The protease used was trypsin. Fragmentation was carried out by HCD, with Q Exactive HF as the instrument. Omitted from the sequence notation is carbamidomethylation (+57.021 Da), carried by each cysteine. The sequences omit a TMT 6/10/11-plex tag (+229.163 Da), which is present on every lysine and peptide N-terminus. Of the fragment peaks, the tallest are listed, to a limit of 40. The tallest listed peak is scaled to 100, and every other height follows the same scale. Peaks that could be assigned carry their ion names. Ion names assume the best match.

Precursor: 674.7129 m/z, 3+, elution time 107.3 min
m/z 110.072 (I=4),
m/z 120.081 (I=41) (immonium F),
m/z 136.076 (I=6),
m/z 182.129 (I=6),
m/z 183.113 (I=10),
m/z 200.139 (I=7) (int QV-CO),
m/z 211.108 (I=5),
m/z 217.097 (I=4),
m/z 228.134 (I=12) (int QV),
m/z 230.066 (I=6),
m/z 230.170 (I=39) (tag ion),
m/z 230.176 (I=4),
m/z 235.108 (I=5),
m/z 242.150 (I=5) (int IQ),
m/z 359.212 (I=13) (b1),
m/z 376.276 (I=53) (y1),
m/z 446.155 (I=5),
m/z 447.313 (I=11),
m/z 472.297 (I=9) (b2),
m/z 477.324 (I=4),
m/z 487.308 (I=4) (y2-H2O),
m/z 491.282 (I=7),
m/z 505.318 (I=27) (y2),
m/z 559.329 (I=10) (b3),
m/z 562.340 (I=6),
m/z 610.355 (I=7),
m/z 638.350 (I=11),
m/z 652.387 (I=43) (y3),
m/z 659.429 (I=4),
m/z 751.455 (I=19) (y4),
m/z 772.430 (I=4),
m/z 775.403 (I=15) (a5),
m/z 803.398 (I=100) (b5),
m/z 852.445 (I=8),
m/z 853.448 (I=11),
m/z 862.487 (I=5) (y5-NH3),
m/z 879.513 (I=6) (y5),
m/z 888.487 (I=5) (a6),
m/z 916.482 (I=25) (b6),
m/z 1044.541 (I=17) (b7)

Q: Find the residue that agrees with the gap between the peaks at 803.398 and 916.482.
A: That is a gap of 113.084, so it matches leucine or isoleucine (L/I) (residue mass 113.084).

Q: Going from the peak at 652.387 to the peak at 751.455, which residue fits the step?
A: Delta = 99.068; match: valine (V) (residue mass 99.068).

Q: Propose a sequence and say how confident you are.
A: ELSDEIQVQVFEK
Match confidence: 0.99

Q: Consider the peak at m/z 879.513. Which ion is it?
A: m/z 879.513 is identified as y5, representing the last 5 residues (QVFEK), charge 1+.

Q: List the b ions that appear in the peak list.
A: b1, b2, b3, b5, b6 and b7.

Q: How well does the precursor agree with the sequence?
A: Computed m/z 674.7102, giving +4.1 ppm error.

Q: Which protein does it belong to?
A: Nuclear pore membrane glycoprotein 210 (NUP210, Q8TEM1), residues 1273 to 1285.